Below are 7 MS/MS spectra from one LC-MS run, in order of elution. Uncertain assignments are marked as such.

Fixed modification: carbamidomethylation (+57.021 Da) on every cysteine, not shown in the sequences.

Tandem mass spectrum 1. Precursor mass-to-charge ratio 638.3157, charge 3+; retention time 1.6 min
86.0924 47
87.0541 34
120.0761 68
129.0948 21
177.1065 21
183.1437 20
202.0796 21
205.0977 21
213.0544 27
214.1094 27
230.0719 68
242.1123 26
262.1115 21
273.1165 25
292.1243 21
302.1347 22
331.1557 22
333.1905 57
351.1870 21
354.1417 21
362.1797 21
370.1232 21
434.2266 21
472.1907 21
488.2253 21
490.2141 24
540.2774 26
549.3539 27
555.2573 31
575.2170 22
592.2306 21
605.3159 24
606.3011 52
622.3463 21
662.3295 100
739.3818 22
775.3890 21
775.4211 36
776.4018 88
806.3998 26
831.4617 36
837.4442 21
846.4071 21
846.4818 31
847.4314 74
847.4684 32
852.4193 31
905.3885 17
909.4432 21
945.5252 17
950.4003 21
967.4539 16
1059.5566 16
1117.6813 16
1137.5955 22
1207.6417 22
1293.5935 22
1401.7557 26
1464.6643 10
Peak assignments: none made
Proposed peptide: no confident match

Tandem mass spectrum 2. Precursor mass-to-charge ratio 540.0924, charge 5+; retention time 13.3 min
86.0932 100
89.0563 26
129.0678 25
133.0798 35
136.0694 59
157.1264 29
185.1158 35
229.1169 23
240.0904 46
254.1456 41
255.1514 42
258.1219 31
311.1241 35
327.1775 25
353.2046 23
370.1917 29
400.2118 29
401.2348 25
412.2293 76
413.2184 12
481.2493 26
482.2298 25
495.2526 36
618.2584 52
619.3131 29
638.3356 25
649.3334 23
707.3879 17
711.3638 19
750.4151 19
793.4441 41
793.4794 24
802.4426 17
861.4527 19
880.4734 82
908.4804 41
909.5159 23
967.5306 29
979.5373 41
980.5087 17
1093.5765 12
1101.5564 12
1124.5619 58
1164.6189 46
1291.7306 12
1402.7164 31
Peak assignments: 880.4734 -> y8 | 619.3131 -> y11^2 | 400.2118 -> b4 | 254.1456 -> b3-18 | 86.0932 -> Imm-L/I
Proposed peptide: IASQIGSGLTGVLYVLDEPSIGLHEK (prob. 60%); anything else (prob. 40%)

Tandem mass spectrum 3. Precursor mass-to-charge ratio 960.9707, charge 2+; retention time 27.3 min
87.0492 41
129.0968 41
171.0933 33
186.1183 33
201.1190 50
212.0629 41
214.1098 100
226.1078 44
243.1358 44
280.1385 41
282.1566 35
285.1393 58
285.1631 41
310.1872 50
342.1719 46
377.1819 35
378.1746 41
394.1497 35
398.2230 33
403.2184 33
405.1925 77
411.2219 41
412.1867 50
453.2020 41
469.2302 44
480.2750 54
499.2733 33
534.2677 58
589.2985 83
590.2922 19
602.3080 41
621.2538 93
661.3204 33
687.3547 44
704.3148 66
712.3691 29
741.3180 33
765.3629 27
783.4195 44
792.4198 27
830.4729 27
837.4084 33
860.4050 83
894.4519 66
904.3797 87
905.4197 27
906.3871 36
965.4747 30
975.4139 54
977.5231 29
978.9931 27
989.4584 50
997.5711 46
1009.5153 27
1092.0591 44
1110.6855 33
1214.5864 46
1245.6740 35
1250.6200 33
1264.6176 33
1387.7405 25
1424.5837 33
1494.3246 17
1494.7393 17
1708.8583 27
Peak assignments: none made
Proposed peptide: unknown

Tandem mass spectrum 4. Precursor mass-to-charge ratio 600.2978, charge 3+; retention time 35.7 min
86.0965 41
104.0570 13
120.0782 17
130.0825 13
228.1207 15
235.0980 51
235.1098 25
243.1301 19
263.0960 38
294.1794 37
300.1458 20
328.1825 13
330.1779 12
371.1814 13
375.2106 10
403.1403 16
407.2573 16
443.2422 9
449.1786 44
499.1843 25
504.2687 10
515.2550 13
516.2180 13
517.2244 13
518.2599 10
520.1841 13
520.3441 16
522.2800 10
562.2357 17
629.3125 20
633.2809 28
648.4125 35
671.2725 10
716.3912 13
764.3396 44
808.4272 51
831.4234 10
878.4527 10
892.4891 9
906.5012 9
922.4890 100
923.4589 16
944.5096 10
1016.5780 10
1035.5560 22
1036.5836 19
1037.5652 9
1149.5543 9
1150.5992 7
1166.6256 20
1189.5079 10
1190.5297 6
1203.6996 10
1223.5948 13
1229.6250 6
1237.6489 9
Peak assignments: 294.1794 -> y2 | 407.2573 -> y3 | 520.3441 -> y4 | 648.4125 -> y5 | 808.4272 -> y6 | 922.4890 -> y7 | 1035.5560 -> y8 | 1166.6256 -> y9 | 1237.6489 -> y10 | 263.0960 -> b2 | 633.2809 -> b6 | 764.3396 -> b7 | 1149.5543 -> y9-17 | 235.1098 -> a2 | 243.1301 -> int(EI) | 403.1403 -> int(NCQ) | 516.2180 -> int(LNCQ) | 86.0965 -> Imm-L/I | 120.0782 -> Imm-F
Proposed peptide: DFGEIAMLNCQLLFK (prob. 99%)
Monoisotopic mass: 1797.8794 Da | Mass error: -4.3 ppm | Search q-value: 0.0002 | Order taken from the database: D1-F2, G3-I5, F14-K15

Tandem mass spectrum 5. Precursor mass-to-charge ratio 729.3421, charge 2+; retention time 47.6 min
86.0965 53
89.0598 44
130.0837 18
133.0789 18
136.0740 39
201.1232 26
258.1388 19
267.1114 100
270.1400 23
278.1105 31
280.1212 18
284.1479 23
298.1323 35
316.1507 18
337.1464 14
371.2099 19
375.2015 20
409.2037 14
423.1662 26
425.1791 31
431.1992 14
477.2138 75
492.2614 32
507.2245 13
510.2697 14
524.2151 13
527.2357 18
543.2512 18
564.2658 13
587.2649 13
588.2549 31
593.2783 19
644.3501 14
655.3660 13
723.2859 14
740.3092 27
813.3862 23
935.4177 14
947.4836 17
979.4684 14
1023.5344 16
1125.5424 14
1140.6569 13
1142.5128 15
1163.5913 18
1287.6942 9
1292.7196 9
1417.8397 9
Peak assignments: none made
Proposed peptide: unassigned

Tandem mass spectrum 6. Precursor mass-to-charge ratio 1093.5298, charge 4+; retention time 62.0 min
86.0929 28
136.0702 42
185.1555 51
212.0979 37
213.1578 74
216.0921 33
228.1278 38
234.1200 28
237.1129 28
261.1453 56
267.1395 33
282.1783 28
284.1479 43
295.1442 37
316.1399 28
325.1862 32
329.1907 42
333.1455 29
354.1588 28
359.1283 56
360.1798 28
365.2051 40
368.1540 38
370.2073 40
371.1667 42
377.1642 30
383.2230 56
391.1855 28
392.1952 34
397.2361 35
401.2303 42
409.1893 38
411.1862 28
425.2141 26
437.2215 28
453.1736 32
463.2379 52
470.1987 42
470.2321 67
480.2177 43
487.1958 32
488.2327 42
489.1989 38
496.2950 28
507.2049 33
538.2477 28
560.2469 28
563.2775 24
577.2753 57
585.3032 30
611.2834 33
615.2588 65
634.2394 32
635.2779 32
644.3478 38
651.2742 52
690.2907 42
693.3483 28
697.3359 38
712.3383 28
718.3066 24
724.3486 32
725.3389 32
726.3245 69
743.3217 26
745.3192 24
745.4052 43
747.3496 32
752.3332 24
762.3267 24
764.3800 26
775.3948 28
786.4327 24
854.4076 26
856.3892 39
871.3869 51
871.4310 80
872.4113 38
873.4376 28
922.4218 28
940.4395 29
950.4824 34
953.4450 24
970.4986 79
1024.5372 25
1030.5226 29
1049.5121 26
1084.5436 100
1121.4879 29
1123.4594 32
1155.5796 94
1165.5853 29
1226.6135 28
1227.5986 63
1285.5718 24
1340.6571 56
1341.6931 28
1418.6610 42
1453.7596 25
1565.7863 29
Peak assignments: 392.1952 -> y3 | 463.2379 -> y4 | 577.2753 -> y5 | 724.3486 -> y6 | 871.4310 -> y7 | 970.4986 -> y8 | 1084.5436 -> y9 | 1155.5796 -> y10 | 1226.6135 -> y11 | 1340.6571 -> y12 | 1453.7596 -> y13 | 213.1578 -> b2 | 786.4327 -> b8 | 560.2469 -> y5-17 | 354.1588 -> y6-17^2 | 854.4076 -> y7-17 | 953.4450 -> y8-17 | 282.1783 -> b3-18 | 383.2230 -> b4-18 | 409.1893 -> int(FFN) | 615.2588 -> int(PNM(ox)QQ) | 743.3217 -> int(PNM(ox)QQQ)
Proposed peptide: VLSTIGSQTNYGTNTNFPNM(ox)QQQLTYLNAANVFFNAMNK (prob. 90%)
Monoisotopic mass: 4370.0736 Da | Mass error: +3.8 ppm | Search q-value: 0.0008 | Order taken from the database: V1-L2, S3-Q8, T9-Y26, M37-K39

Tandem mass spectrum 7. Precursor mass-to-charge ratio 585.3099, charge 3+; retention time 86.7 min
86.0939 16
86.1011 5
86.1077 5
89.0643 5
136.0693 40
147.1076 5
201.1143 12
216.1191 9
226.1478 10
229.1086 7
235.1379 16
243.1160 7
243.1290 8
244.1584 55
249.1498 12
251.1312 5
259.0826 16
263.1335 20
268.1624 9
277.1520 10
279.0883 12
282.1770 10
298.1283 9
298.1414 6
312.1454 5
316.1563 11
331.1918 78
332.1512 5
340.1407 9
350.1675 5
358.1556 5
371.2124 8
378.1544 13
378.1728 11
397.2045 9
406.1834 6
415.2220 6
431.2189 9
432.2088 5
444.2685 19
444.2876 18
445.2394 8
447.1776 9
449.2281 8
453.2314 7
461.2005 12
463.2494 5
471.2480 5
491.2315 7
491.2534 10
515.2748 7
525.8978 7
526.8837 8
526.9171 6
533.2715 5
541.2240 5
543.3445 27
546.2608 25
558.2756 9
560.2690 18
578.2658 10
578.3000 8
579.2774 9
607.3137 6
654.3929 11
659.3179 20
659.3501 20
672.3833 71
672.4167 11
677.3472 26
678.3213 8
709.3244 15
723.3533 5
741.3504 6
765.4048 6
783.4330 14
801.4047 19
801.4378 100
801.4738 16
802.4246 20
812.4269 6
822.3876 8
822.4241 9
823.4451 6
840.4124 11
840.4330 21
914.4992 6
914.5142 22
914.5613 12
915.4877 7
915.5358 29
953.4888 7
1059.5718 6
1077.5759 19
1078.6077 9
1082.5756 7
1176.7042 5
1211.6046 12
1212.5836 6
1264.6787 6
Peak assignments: 331.1918 -> y3 | 444.2876 -> y4 | 543.3445 -> y5 | 672.3833 -> y6 | 801.4378 -> y7 | 914.5142 -> y8 | 1077.5759 -> y9 | 378.1728 -> b3 | 491.2534 -> b4 | 677.3472 -> b6 | 840.4124 -> b7 | 953.4888 -> b8 | 1211.6046 -> b10 | 654.3929 -> y6-18 | 783.4330 -> y7-18 | 1059.5718 -> y9-18 | 560.2690 -> b5-18 | 659.3501 -> b6-18 | 822.3876 -> b7-18 | 350.1675 -> a3 | 463.2494 -> a4 | 86.0939 -> Imm-L/I
Proposed peptide: VYDLSVYIEEVLSPK (prob. 99%)
Monoisotopic mass: 1752.9186 Da | Mass error: -6.1 ppm | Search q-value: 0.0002 | Order taken from the database: V1-D3, S5-V6, S13-K15

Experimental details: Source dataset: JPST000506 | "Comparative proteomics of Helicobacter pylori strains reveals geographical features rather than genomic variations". Conditions of this sample: organism: Helicobacter pylori. Digestion of the proteins employed trypsin.